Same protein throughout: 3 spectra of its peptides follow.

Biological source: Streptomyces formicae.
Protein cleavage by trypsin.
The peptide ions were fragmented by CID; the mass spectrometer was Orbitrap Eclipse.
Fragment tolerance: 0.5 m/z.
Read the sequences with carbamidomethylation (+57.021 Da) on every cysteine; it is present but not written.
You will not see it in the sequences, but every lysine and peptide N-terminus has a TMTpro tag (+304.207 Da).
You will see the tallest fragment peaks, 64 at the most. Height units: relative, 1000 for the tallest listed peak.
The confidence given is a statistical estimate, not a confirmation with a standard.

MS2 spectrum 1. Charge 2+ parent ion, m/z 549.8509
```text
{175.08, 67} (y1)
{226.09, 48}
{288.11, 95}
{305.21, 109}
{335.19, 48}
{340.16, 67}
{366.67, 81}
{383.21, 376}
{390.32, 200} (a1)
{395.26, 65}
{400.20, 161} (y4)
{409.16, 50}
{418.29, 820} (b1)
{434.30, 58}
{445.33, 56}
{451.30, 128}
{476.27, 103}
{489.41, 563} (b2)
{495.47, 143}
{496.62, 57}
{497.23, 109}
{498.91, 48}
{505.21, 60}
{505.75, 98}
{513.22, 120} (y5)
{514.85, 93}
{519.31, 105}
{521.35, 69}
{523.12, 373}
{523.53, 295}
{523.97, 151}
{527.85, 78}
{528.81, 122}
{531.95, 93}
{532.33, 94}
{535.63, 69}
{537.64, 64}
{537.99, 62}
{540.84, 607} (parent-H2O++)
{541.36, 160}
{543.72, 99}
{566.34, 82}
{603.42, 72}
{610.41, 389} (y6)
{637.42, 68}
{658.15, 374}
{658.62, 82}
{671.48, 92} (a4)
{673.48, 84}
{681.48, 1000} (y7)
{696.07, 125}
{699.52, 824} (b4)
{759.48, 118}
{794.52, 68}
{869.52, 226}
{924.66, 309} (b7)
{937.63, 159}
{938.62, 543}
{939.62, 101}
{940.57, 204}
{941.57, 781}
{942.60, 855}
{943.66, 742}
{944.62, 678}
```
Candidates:
1) IAPIPGAR [99%]

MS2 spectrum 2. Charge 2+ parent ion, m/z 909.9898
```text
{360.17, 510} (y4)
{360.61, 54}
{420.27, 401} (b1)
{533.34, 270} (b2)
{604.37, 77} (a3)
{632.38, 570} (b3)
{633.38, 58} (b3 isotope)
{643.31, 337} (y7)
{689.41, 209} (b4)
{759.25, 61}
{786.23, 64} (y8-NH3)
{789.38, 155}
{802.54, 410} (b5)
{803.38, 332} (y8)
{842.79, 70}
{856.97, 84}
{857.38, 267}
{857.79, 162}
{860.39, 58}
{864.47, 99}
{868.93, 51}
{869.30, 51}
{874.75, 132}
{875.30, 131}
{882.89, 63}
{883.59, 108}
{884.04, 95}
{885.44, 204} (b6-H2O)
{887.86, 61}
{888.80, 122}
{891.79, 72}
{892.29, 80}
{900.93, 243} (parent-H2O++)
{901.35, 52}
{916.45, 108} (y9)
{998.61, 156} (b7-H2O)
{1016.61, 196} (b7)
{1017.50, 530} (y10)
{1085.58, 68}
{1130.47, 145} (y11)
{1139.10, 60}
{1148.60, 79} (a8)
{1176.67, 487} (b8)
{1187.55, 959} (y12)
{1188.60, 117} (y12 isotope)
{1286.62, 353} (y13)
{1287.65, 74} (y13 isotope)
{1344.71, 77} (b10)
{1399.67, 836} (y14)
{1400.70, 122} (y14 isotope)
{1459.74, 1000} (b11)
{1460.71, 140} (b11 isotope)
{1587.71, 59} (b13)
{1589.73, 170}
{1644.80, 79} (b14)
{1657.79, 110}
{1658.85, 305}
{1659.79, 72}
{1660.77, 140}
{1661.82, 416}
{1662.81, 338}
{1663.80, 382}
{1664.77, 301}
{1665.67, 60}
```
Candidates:
1) DLVGLTLCPADAGGR [99%]

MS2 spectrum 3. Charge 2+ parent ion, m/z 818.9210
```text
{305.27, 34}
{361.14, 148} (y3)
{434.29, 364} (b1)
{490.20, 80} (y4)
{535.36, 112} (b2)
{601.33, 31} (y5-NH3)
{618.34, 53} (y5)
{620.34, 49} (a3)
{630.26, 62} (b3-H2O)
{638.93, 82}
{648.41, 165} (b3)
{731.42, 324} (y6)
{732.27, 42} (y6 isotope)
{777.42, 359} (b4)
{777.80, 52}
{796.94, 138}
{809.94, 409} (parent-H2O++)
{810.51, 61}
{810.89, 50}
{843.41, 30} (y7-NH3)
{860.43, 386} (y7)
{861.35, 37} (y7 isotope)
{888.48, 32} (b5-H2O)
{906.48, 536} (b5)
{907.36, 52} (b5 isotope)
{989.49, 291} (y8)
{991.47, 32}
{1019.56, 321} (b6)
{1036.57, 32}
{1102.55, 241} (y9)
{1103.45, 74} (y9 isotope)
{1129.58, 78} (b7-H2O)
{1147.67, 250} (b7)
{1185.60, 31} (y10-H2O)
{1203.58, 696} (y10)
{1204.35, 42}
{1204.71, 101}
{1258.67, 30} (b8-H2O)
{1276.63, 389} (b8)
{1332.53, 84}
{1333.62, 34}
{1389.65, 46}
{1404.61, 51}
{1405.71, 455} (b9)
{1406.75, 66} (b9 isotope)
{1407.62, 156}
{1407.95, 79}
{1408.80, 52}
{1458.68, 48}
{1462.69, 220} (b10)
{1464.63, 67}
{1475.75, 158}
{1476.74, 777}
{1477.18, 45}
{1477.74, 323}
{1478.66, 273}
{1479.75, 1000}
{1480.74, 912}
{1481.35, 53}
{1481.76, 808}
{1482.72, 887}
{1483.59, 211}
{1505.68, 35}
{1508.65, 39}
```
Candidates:
1) ETIEELQEEGR [99%]

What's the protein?
Phosphoglycolate phosphatase protein (KY5_3000c, A0A291Q8Y1).

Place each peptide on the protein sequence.
IAPIPGAR (97-104), ETIEELQEEGR (105-115), DLVGLTLCPADAGGR (139-153).

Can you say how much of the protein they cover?
34 of the 234 residues, or 15%.